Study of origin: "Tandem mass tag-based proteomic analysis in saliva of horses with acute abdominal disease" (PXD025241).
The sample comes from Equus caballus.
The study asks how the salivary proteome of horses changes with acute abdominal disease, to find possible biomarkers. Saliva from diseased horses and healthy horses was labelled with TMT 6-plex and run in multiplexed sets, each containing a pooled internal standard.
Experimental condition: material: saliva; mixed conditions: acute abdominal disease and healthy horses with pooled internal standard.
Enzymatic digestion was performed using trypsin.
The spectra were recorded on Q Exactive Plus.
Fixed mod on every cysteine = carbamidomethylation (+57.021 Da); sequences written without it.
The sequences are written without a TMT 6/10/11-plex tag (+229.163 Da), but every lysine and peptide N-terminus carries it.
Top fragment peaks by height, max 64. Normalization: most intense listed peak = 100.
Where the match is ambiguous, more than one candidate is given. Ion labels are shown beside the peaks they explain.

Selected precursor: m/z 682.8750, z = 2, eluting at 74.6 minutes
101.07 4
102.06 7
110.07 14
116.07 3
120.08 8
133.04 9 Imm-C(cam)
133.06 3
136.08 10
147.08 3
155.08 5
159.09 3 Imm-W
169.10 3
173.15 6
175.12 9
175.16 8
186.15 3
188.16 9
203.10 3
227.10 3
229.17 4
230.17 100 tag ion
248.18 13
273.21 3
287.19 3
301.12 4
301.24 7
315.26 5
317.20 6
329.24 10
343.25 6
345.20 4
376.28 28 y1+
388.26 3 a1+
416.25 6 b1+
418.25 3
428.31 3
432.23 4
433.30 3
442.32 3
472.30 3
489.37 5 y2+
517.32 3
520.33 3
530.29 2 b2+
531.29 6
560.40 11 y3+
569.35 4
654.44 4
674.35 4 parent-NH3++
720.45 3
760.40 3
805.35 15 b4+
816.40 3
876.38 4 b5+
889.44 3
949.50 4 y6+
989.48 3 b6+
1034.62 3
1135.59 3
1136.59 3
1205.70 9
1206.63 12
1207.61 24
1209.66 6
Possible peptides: {"WNCDALK": "95%"}
PTMs: only the fixed ones; Theoretical neutral mass: 1363.7324 Da; Mass error: +2.2 ppm; Intensity explained: 42%; From protein: Immunoglobulin heavy constant mu (IGHM, H9GZQ9); Position in protein: 170-176; Observed mass: 1363.735 Da; Specificity: one end was not made by the enzyme